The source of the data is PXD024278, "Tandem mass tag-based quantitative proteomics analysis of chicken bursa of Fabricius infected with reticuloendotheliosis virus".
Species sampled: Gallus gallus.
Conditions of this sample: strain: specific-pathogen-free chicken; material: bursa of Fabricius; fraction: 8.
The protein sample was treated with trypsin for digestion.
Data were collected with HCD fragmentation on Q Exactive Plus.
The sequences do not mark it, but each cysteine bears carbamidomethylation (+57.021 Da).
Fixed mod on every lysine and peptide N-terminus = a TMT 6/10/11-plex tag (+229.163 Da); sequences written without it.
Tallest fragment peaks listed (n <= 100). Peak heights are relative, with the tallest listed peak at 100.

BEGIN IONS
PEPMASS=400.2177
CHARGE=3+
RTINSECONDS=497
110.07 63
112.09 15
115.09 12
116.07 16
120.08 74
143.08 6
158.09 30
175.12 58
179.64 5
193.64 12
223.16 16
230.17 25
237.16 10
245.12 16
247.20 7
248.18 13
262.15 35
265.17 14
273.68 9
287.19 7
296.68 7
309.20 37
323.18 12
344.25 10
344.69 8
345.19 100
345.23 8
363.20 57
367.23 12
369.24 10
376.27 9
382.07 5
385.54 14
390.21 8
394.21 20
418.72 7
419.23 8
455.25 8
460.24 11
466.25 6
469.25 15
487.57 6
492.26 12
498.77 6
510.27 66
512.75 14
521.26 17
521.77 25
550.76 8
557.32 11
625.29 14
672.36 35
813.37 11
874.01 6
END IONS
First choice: RSTDFTSR (99%)
Modifications: only the fixed ones; Calculated mass: 1197.6305 Da; Bonds covered: 7 of 7; Measured neutral mass: 1197.631 Da
Marked peaks: 345.19 -> b(4)^2+, 120.08 -> immonium F, 510.27 -> y(4), 175.12 -> y(1), 363.20 -> y(3), 672.36 -> b(4)-NH3, 262.15 -> y(2), 158.09 -> y(1)-NH3, 230.17 -> cleaved tag, 394.21 -> parent-H2O^3+, 245.12 -> y(2)-NH3, 112.09 -> immonium R-NH3, 469.25 -> b(6)^2+, 625.29 -> y(5), 492.26 -> y(4)-H2O, 557.32 -> b(3)-NH3, 813.37 -> y(7), 460.24 -> b(6)-H2O^2+, 237.16 -> b(2)^2+, 418.72 -> b(5)^2+